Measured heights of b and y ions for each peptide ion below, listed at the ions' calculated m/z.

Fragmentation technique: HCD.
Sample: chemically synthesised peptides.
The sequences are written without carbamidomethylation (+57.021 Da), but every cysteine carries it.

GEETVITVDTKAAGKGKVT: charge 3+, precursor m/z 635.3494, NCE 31
120.066 | 10% (y_1)
187.071 | 57% (b_2)
219.134 | 3% (y_2)
316.114 | 16% (b_3)
347.229 | 2% (y_3)
404.250 | 7% (y_4)
417.162 | 14% (b_4)
480.795 | 11% (y_10^2+)
516.230 | 9% (b_5)
538.309 | 8% (y_11^2+)
587.843 | 15% (y_12^2+)
589.367 | 5% (y_6)
638.367 | 56% (y_13^2+)
660.404 | 4% (y_7)
694.909 | 100% (y_14^2+)
731.441 | 8% (y_8)
744.443 | 34% (y_15^2+)
794.967 | 39% (y_16^2+)
859.488 | 28% (y_17^2+)
960.584 | 4% (y_10)
1075.611 | 5% (y_11)
1275.727 | 3% (y_13)

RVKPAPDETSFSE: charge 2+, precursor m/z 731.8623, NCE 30
148.060 | 46% (y_1)
235.092 | 100% (y_2)
382.161 | 30% (y_3)
382.724 | 17% (b_7^2+)
384.272 | 76% (b_3)
447.246 | 18% (b_8^2+)
469.193 | 8% (y_4)
497.769 | 41% (b_9^2+)
541.285 | 84% (b_10^2+)
552.362 | 71% (b_5)
570.241 | 9% (y_5)
614.820 | 74% (b_11^2+)
658.336 | 83% (b_12^2+)
764.441 | 38% (b_7)
893.484 | 29% (b_8)
911.363 | 29% (y_8)
994.532 | 22% (b_9)
1079.453 | 25% (y_10)
1081.564 | 35% (b_10)
1228.632 | 38% (b_11)
1315.664 | 5% (b_12)

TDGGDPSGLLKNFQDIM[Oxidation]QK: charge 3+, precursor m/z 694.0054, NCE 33
147.113 | 11% (y_1)
217.082 | 72% (b_2)
274.103 | 13% (b_3)
275.171 | 11% (y_2)
331.125 | 4% (b_4)
422.207 | 23% (y_3)
446.152 | 21% (b_5)
535.291 | 21% (y_4)
640.837 | 4% (y_10^2+)
650.318 | 13% (y_5)
725.890 | 15% (y_12^2+)
769.406 | 15% (y_13^2+)
778.376 | 11% (y_6)
817.932 | 100% (y_14^2+)
875.446 | 4% (y_15^2+)
903.956 | 4% (y_16^2+)
925.445 | 13% (y_7)
932.467 | 40% (y_17^2+)
989.981 | 9% (y_18^2+)
1039.488 | 26% (y_8)
1041.521 | 6% (b_11)
1167.583 | 13% (y_9)

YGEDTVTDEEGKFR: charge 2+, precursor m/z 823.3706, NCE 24
175.119 | 10% (y_1)
221.092 | 14% (b_2)
322.187 | 14% (y_2)
350.135 | 16% (b_3)
450.282 | 3% (y_3)
465.162 | 34% (b_4)
491.235 | 2% (y_8^2+)
507.304 | 18% (y_4)
566.209 | 14% (b_5)
591.293 | 18% (y_10^2+)
636.346 | 12% (y_5)
648.807 | 30% (y_11^2+)
665.278 | 14% (b_6)
713.328 | 28% (y_12^2+)
741.839 | 37% (y_13^2+)
765.389 | 28% (y_6)
766.325 | 4% (b_7)
880.416 | 31% (y_7)
881.352 | 12% (b_8)
981.464 | 100% (y_8)
1010.395 | 3% (b_9)
1080.532 | 33% (y_9)
1139.438 | 3% (b_10)
1181.580 | 22% (y_10)
1296.607 | 12% (y_11)
1324.554 | 4% (b_12)
1471.622 | 2% (b_13)
1482.671 | 2% (y_13)

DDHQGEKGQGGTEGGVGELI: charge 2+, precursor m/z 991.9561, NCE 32
132.102 | 9% (y_1)
245.186 | 46% (y_2)
368.120 | 73% (b_3)
431.250 | 6% (y_4)
496.179 | 73% (b_4)
553.200 | 23% (b_5)
555.234 | 6% (b_11^2+)
644.361 | 8% (y_7)
670.279 | 11% (b_13^2+)
682.243 | 57% (b_6)
698.790 | 15% (b_14^2+)
727.301 | 64% (b_15^2+)
773.404 | 6% (y_8)
776.835 | 59% (b_16^2+)
805.346 | 48% (b_17^2+)
810.338 | 32% (b_7)
867.359 | 12% (b_8)
869.867 | 100% (b_18^2+)
876.929 | 11% (y_18^2+)
926.409 | 34% (b_19^2+)
995.418 | 38% (b_9)
1052.439 | 12% (b_10)
1109.461 | 11% (b_11)
1210.508 | 9% (b_12)
1339.551 | 13% (b_13)
1396.572 | 7% (b_14)

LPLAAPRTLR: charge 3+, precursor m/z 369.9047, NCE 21
211.144 | 6% (b_2)
357.224 | 3% (y_6^2+)
392.743 | 24% (y_7^2+)
449.285 | 56% (y_8^2+)
497.811 | 100% (y_9^2+)